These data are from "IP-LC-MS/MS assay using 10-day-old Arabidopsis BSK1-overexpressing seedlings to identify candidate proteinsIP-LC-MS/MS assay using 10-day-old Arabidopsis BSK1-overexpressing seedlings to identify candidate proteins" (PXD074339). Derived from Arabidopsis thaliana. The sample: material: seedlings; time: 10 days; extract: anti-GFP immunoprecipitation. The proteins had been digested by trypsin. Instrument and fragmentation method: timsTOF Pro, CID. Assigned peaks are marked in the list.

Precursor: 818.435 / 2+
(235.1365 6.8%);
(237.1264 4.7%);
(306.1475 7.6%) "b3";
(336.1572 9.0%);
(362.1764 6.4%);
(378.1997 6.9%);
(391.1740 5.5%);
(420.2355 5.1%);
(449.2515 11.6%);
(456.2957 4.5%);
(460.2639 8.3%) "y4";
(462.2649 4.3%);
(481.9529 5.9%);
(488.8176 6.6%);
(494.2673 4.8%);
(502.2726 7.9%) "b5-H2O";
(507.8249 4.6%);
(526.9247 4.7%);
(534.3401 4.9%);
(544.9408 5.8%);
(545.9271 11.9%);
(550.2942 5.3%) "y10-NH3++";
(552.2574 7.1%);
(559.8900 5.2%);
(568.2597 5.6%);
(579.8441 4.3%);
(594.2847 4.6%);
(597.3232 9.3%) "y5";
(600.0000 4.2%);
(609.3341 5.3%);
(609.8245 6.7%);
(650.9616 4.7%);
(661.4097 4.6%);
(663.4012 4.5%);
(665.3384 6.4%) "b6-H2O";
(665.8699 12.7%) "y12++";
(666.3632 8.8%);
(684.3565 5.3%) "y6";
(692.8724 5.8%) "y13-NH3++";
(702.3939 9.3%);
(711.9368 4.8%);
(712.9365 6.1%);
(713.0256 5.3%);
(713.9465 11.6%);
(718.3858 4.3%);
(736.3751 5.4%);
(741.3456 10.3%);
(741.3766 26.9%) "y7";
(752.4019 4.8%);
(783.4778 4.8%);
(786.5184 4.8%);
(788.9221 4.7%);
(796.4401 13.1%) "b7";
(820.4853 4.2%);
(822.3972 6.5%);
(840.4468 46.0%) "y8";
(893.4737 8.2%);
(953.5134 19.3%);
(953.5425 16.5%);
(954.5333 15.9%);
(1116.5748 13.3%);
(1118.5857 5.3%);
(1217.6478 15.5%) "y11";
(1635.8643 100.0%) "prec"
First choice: YAALTYLVGSHGLDR (confidence 90%)
Mods: none; Matched intensity: 44%; Bonds covered: 7 of 14; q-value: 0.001; Observed mass: 1634.855 Da; Order not shown by the fragments: Y1-A3, T5-L7, G12-R15